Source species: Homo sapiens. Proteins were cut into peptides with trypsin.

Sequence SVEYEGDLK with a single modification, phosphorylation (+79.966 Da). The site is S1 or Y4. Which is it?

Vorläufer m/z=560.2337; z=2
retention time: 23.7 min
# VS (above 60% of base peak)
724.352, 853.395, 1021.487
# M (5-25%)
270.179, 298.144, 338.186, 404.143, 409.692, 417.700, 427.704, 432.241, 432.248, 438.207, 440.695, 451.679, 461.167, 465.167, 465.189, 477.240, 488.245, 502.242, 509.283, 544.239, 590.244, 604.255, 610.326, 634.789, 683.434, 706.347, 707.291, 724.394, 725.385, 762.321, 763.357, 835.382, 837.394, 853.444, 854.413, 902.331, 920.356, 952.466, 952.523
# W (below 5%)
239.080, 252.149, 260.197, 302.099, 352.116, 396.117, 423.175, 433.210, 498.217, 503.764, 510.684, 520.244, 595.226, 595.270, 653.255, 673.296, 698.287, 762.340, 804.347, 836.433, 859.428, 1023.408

The evidence from y6 at 724.352, y7 at 853.395 and y8 at 952.466 fits S1 and not Y4. It is on S1, making the peptide S(+79.97)VEYEGDLK.

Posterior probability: 99%
Interpreted peaks:
- 724.35: y6
- 853.40: y7
- 835.38: y7-H2O
- 432.25: y4
- 298.14: b3-H3PO4
- 952.47: y8
- 590.24: b5-H3PO4
- 706.35: y6-H2O
- 302.10: internal EGD
- 239.08: a2
- 260.20: y2
- 396.12: b3